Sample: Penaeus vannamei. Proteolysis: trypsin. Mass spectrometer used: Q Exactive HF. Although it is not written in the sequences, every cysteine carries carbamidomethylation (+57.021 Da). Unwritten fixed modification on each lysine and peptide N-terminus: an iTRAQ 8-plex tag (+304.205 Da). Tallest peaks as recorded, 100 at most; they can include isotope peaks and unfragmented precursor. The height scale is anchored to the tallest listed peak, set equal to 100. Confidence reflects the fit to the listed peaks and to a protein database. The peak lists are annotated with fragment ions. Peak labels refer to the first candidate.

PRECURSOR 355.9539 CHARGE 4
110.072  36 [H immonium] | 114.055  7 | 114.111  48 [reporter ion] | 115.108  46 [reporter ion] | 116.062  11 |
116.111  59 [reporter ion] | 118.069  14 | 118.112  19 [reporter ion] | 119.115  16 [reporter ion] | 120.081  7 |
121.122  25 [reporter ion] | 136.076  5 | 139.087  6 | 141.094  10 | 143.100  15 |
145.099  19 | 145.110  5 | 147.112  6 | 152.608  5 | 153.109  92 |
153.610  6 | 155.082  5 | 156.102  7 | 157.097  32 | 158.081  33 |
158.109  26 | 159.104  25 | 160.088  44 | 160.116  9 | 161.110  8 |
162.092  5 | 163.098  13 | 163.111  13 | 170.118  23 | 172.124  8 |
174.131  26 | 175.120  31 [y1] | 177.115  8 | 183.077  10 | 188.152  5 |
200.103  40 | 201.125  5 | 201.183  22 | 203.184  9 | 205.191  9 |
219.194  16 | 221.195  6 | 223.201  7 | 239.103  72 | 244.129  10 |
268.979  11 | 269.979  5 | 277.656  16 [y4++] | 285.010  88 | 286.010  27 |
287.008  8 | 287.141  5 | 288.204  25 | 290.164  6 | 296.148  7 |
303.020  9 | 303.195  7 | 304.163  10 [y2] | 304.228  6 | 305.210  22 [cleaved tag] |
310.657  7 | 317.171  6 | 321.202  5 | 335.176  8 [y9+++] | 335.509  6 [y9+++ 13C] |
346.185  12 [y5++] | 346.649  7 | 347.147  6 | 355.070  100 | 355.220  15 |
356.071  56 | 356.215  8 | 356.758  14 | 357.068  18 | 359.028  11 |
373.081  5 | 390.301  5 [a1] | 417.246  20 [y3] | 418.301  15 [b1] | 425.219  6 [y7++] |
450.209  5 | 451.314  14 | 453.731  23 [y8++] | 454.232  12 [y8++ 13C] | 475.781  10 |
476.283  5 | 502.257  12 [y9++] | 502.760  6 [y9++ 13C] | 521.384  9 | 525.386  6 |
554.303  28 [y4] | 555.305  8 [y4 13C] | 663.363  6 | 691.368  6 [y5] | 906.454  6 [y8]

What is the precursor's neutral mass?
1419.786 Da, from (m/z − 1.00728) × 4.

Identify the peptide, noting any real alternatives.
LPGGTHHIER
Confidence: 99%
Other contenders: n/a

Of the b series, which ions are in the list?
b1.